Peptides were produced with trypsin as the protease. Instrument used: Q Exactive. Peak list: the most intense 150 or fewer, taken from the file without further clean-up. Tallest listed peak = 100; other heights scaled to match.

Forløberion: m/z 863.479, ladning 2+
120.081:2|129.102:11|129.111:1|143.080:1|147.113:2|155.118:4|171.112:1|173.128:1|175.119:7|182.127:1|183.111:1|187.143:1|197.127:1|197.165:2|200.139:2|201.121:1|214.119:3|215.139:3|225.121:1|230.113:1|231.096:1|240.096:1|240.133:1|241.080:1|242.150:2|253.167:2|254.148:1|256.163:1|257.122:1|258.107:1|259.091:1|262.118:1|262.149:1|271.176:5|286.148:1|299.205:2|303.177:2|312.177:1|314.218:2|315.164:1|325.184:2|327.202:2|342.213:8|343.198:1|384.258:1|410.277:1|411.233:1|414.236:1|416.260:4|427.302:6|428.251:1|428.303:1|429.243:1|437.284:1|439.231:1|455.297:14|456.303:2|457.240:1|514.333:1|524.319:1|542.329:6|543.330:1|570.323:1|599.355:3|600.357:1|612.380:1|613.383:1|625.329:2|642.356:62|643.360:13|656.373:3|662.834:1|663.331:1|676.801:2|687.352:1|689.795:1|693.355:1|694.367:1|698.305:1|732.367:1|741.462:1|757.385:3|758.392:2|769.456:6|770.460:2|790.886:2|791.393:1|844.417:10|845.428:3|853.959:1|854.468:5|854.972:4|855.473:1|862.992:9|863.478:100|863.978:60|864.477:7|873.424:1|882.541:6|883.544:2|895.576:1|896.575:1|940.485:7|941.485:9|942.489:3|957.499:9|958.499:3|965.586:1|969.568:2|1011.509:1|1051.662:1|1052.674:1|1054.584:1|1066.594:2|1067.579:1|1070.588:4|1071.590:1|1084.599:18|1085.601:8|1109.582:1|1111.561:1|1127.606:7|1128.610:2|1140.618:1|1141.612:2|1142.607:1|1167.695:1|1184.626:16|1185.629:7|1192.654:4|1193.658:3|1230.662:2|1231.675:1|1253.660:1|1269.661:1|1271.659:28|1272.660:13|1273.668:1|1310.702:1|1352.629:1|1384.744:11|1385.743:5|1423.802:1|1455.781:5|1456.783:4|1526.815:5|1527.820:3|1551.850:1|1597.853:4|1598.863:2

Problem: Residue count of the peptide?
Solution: Residue count: 17.

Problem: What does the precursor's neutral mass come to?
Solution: The value is 1724.943 Da, the product of (m/z − 1.00728) and 2.

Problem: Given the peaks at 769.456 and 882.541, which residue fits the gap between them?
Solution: The gap is 113.085, which matches leucine or isoleucine (L/I), residue mass 113.084.

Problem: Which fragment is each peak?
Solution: 175.119 -> y1; 303.177 -> y2; 416.260 -> y3; 642.356 -> y5; 757.385 -> y6; 844.417 -> y7; 957.499 -> y8; 1070.588 -> y9; 1127.606 -> y10; 1184.626 -> y11; 1271.659 -> y12; 1384.744 -> y13; 1455.781 -> y14; 1526.815 -> y15; 1597.853 -> y16; 200.139 -> b2; 271.176 -> b3; 342.213 -> b4; 455.297 -> b5; 542.329 -> b6; 599.355 -> b7; 656.373 -> b8; 769.456 -> b9; 882.541 -> b10; 969.568 -> b11; 1084.599 -> b12; 1310.702 -> b14; 1551.850 -> b16; 286.148 -> y2-NH3; 625.329 -> y5-NH3; 182.127 -> b2-H2O; 183.111 -> b2-NH3; 253.167 -> b3-H2O; 254.148 -> b3-NH3; 325.184 -> b4-NH3; 437.284 -> b5-H2O; 524.319 -> b6-H2O; 1066.594 -> b12-H2O; 1067.579 -> b12-NH3; 314.218 -> a4; 427.302 -> a5; 514.333 -> a6; 741.462 -> a9; 854.468 -> precursor-H2O++; 863.478 -> precursor++; 143.080 -> int AA; 171.112 -> int GL; 173.128 -> int LS-CO; 201.121 -> int LS; 214.119 -> int AAA; 242.150 -> int LQ; 256.163 -> int AAL; 315.164 -> int LSGG; 327.202 -> int AAAL; 343.198 -> int AALS; 428.303 -> a5 M+1; 456.303 -> b5 M+1; 543.330 -> b6 M+1; 600.357 -> b7 M+1; 643.360 -> y5 M+1; 758.392 -> y6 M+1; 770.460 -> b9 M+1; 854.972 -> precursor-H2O++ M+1; 855.473 -> precursor-H2O++ M+2; 863.978 -> precursor++ M+1; 864.477 -> precursor++ M+2; 883.544 -> b10 M+1; 958.499 -> y8 M+1; 1071.590 -> y9 M+1; 1085.601 -> b12 M+1; 1128.610 -> y10 M+1; 1185.629 -> y11 M+1; 1272.660 -> y12 M+1; 1273.668 -> y12 M+2; 1385.743 -> y13 M+1; 1456.783 -> y14 M+1; 1527.820 -> y15 M+1; 1598.863 -> y16 M+1

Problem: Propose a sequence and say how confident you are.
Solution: KAAALSGGLLSDPELQR (prob. 0.99)

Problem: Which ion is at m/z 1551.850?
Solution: m/z 1551.850 is b16: the first 16 residues (KAAALSGGLLSDPELQ), charge 1+.